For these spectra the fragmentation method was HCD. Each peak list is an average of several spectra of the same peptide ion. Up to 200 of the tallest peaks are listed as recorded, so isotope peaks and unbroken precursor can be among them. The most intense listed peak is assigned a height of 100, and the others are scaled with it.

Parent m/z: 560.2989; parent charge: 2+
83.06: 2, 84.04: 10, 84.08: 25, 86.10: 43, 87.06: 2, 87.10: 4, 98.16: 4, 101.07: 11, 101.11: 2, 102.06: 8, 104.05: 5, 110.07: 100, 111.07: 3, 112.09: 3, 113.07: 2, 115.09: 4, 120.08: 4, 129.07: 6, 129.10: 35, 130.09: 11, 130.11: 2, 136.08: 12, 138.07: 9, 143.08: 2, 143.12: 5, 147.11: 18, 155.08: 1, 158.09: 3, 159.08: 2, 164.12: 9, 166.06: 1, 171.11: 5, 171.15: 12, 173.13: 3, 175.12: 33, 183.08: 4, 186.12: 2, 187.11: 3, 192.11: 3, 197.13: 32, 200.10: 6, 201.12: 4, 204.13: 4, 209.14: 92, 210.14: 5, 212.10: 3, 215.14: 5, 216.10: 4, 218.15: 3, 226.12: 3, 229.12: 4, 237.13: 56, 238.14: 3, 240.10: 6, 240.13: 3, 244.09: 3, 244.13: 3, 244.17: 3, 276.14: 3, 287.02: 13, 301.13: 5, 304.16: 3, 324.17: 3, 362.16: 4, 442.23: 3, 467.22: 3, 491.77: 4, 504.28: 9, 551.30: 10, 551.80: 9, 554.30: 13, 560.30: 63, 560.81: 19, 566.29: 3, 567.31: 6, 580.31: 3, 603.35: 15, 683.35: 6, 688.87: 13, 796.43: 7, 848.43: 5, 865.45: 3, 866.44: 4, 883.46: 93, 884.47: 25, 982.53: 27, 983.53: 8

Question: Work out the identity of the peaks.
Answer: 175.12 is y1 +R, 304.16 is y2 +E, 554.30 is y4 +HI, 683.35 is y5 +E, 796.43 is y6 +L, 883.46 is y7 +S, 442.23 is y7²⁺, 982.53 is y8 +V, 491.77 is y8²⁺, 237.13 is b2 +HV, 324.17 is b3 +S, 566.29 is b5 +LE, 158.09 is y1-NH3, 865.45 is y7-H2O, 866.44 is y7-NH3, 209.14 is a2, 551.30 is precursor-H2O²⁺, 560.30 is precursor²⁺, 173.13 is int(SL-CO), 187.11 is int(VS), 201.12 is int(SL), 467.22 is int(SLEH), 84.04 is immonium E-H2O, 86.10 is immonium L/I, 102.06 is immonium E, 110.07 is immonium H, 112.09 is immonium R-NH3, 87.10 is immonium L/I 13C, 111.07 is immonium H 13C, 210.14 is a2 13C, 238.14 is b2 13C, 551.80 is precursor-H2O²⁺ 13C, 560.81 is precursor²⁺ 13C, 884.47 is y7 13C, 983.53 is y8 13C

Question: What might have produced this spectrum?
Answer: HVSLEHIER - very strong

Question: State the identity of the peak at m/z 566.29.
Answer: What appears at m/z 566.29 is b5, namely the first 5 residues (HVSLE), charge 1+.

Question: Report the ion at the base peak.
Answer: The identity of the m/z 110.07 peak is immonium H: the immonium ion of histidine.

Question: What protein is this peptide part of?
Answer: Galactose-proton symporter (galP, P0AEP1), residues 441 to 449.